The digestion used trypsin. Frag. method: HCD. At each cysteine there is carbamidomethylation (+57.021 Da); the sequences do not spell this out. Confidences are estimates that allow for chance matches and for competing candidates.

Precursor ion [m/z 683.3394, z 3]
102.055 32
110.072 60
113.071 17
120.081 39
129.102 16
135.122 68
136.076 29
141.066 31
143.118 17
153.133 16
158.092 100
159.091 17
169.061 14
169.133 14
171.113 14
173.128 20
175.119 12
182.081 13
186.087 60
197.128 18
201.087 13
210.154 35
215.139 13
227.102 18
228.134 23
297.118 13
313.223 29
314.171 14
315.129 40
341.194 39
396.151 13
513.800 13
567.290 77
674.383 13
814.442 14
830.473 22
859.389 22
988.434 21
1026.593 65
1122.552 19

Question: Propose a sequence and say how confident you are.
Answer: NAENAIEALK[+6.0201]EYEPEMGK[+6.0201]
Probability correct: 0.99
Alternative assignments: nothing close

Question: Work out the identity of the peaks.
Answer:
m/z 102.055: immonium E
m/z 135.122: y1-H2O
m/z 136.076: immonium Y
m/z 153.133: y1
m/z 158.092: a2
m/z 169.061: b2-NH3
m/z 186.087: b2
m/z 201.087: int(AE)
m/z 210.154: y2
m/z 227.102: int(EP)
m/z 297.118: b3-H2O
m/z 314.171: int(AIE)
m/z 315.129: b3
m/z 341.194: y3
m/z 567.290: y5
m/z 859.389: y7
m/z 988.434: y8
m/z 1122.552: y9

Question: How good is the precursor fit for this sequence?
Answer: The error is -0.3 ppm, given a calculated m/z of 683.3396.

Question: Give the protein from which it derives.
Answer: Sarcoplasmic/endoplasmic reticulum calcium ATPase 1 (Atp2a1, Q8R429), residues 111 to 128 (shared; other genes: 1).

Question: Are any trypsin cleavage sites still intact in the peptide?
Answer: Zero.

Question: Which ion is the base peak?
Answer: m/z 158.092 is identified as a2, representing the first 2 residues (NA), charge 1+, minus CO.